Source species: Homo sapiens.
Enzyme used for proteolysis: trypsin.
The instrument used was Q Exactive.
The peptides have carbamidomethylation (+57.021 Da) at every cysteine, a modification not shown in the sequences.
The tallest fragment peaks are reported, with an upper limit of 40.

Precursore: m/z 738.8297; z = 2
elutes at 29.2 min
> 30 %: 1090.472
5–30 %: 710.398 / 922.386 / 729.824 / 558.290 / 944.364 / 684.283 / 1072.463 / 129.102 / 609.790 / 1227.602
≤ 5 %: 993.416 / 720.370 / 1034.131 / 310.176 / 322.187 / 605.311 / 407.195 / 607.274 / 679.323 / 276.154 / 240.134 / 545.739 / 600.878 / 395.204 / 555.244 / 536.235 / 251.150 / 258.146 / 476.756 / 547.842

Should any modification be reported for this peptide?
No reportable modification.

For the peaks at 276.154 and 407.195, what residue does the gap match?
The match is methionine (M): gap 131.041, residue mass 131.040.

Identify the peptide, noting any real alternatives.
EEKPAGEEAEMEK
ID confidence: 0.99

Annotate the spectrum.
129.102	y1-18
258.146	y2-18
276.154	y2
407.195	y3
536.235	y4
545.739	y10^2
607.274	y5
609.790	y11^2
729.824	precursor-18^2
922.386	y8
993.416	y9
1072.463	y10-18
1090.472	y10

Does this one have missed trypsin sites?
The peptide contains none.

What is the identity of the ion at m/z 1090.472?
The ion y10 gives the peak at m/z 1090.472; it corresponds to the last 10 residues (PAGEEAEMEK), charge 1+.